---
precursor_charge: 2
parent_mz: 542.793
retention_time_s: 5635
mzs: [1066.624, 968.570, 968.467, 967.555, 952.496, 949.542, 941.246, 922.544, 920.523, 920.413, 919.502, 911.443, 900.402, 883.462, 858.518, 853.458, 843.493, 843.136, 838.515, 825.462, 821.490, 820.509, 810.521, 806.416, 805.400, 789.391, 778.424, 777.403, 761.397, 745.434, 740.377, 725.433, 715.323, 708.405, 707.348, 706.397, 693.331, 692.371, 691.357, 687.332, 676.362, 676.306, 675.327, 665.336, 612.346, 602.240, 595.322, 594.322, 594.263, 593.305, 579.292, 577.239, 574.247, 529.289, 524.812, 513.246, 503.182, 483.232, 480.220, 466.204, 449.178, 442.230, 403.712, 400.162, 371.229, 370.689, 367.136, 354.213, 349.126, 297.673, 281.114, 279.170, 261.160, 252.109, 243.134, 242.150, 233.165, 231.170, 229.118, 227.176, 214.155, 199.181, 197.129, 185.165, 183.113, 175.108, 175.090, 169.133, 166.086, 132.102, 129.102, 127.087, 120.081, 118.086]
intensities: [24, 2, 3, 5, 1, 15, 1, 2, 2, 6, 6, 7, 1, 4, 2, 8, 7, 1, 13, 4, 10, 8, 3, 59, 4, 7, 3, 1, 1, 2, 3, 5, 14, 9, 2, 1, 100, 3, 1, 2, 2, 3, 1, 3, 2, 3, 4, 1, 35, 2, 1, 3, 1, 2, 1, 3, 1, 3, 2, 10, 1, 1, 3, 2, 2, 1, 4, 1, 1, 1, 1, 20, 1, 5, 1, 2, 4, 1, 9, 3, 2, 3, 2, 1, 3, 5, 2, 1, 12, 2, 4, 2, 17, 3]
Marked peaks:
120.08: imm(F)
166.09: y1
199.18: int(IL-CO)
227.18: int(IL)
252.11: b2
261.16: y2-H2O
279.17: y2
349.13: b3-H2O
367.14: b3
403.71: b7++
442.23: int(DVQV)
449.18: b4-NH3
466.20: b4
480.22: int(HDVQ)
577.24: b5-NH3
594.26: b5
665.34: a6
675.33: b6-H2O
676.31: b6-NH3
693.33: b6
778.42: a7
789.39: b7-NH3
806.42: b7
919.50: b8
Call: NHDVQVILF
Certainty: 0.99
PTMs: none
Explained intensity: 54%
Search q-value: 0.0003
From protein: Enhancer of mRNA-decapping protein 3 (EDC3, Q96F86)
Residues: 359-367
Precursor neutral mass: 1083.571 Da
Order not fixed by the main ion series: N1-H2
Probable co-eluting peptide: QLVRDLLEV/2 at m/z 542.82, with y1 118.09, b2 242.15, b5 612.35, b6 725.43, b7 838.52, y7 843.49, b8 967.56

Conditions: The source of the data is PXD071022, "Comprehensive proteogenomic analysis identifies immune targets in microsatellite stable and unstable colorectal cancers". This one is from Homo sapiens. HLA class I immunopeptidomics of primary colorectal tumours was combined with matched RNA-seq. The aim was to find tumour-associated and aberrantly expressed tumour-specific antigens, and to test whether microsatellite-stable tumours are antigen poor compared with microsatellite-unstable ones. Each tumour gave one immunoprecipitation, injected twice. Conditions of this sample: material: primary tumor tissue (colon); clinical group: colorectal adenocarcinoma; extract: HLA class I peptides (W6/32 immunoprecipitation). Keep in mind that nobody digested this sample with a protease before measuring it. The peptides were measured on Orbitrap Ascend.